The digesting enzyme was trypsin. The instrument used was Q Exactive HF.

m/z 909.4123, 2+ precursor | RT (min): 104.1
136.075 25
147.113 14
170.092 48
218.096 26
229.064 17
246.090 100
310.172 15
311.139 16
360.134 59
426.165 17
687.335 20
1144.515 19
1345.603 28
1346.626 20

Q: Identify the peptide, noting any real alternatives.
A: NMNINSYFFYDVYK, firm

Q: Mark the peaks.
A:
y1+: 147.113
y2+: 310.172
y5+: 687.335
y8+: 1144.515
y10+: 1345.603
b2+: 246.090
b3+: 360.134
b2-NH3+: 229.064
a2+: 218.096
int. YF: 311.139
int. FYD: 426.165
Imm-Y: 136.075

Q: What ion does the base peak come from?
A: m/z 246.090: b2+, the first 2 residues (NM), charge 1+.

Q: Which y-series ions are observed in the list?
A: y1, y2, y5, y8 and y10.

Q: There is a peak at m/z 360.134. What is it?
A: The signal at m/z 360.134 is annotated b3+: the first 3 residues (NMN), charge 1+.

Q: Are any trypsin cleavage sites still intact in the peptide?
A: No missed cleavages.